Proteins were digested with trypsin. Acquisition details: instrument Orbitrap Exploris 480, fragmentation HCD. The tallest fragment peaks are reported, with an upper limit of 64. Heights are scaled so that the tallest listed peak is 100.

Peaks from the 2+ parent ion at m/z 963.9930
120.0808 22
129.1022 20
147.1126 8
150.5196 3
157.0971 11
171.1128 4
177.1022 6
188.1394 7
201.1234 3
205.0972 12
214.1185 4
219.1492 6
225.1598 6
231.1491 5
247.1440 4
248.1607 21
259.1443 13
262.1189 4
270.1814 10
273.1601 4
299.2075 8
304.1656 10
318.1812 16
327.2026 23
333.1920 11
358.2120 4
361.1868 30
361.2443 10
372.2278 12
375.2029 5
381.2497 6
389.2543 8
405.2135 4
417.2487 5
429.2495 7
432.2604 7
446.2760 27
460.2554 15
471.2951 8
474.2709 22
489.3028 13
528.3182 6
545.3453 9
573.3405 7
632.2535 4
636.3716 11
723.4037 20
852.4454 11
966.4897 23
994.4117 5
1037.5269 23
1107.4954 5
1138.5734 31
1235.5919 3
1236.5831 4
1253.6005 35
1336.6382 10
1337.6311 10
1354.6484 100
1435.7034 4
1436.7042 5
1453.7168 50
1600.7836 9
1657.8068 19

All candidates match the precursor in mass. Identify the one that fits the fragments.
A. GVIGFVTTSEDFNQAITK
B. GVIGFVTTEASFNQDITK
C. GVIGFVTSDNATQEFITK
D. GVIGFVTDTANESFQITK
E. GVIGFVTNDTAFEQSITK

D
Number of matched b and y ions: 13 for A, 13 for B, 13 for C, 20 for D and 14 for E.

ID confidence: 99%
Identified fragments: imm. F = 120.08 | a2 = 129.10 | y1 = 147.11 | b2 = 157.10 | int IG = 171.11 | int GF-CO = 177.10 | int VT = 201.12 | int GF = 205.10 | int FV-CO = 219.15 | int FV = 247.14 | y2 = 248.16 | b3 = 270.18 | a4 = 299.21 | int GFV = 304.17 | int IGF = 318.18 | b4 = 327.20 | y3 = 361.24 | int GFVT = 405.21 | int VIGF = 417.25 | a5 = 446.28 | y4-H2O = 471.30 | b5 = 474.27 | y4 = 489.30 | a6 = 545.35 | b6 = 573.34 | y5 = 636.37 | y6 = 723.40 | y7 = 852.45 | y8 = 966.49 | y9 = 1037.53 | y10 = 1138.57 | y11-H2O = 1235.59 | y11-NH3 = 1236.58 | y11 = 1253.60 | y12-H2O = 1336.64 | y12-NH3 = 1337.63 | y12 = 1354.65 | y13-H2O = 1435.70 | y13-H2O isotope = 1436.70 | y13 = 1453.72 | y14 = 1600.78 | y15 = 1657.81